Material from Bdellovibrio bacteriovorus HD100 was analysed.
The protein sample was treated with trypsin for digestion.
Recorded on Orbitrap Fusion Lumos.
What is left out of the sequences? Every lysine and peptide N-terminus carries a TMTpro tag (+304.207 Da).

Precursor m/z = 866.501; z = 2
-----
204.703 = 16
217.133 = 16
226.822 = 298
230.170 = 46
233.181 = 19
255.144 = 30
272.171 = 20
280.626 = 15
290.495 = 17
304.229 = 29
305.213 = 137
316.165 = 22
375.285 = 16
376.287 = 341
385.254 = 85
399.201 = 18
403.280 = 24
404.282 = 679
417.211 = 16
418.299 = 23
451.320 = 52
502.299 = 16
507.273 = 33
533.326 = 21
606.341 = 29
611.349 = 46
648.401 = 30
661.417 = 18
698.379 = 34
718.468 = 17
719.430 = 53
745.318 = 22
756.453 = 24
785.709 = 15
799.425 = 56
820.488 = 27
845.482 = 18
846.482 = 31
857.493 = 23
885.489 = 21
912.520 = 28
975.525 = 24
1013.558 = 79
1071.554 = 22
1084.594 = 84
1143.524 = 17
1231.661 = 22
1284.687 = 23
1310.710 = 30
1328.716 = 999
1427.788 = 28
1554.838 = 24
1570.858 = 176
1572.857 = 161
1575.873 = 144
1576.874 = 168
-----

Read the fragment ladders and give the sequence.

From precursor m/z 866.501 and charge 2+, the neutral mass comes to 1730.987 Da.

The y series is read from the C-terminus and starts from water plus a proton (19.018):
y2 272.171: +253.153 = tentatively P + R, order unknown
y3 385.254: +113.083 = L/I
y5 611.349: +226.095 = tentatively E + P, order unknown
y6 698.379: +87.030 = S
y7 799.425: +101.046 = T
y8 912.520: +113.095 = L/I
y9 1013.558: +101.038 = T
y10 1084.594: +71.036 = A
y11 1231.661: +147.067 = F
y12 1328.716: +97.055 = P
Beyond the last y ion, up to the whole peptide (MH+): 403.28 = V with the terminal +304.21

Here is the b series, read from the N-terminus and starting from a proton (1.007):
b1 404.282: +403.275 = V with the terminal +304.21
b3 648.401: +244.119 = tentatively F + P, or L/I + M, order unknown
b4 719.430: +71.029 = A
b5 820.488: +101.058 = T

Putting the steps together: VPFATLTS[226.095 Da]L[253.153 Da]. This is not a full sequence. L = Leu or Ile.

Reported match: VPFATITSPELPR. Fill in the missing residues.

Gap 226.095 -> PE (226.095)
Gap 253.153 -> PR (253.154)
Its calculated mass is 1730.989 Da, and the precursor gives 1730.987.

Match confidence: 99%
Fragment matches: y_2 (272.171), y_3 (385.254), y_5 (611.349), y_6 (698.379), y_7 (799.425), y_8 (912.520), y_9 (1013.558), y_10 (1084.594), y_11 (1231.661), y_12 (1328.716), b_1 (404.282), b_3 (648.401), b_4 (719.430), b_5 (820.488), y_2-NH3 (255.144), y_12-H2O (1310.710), a_1 (376.287), p-H2O²⁺ (857.493), PFA internal (316.165), PFAT internal (417.211), cleaved tag (305.213)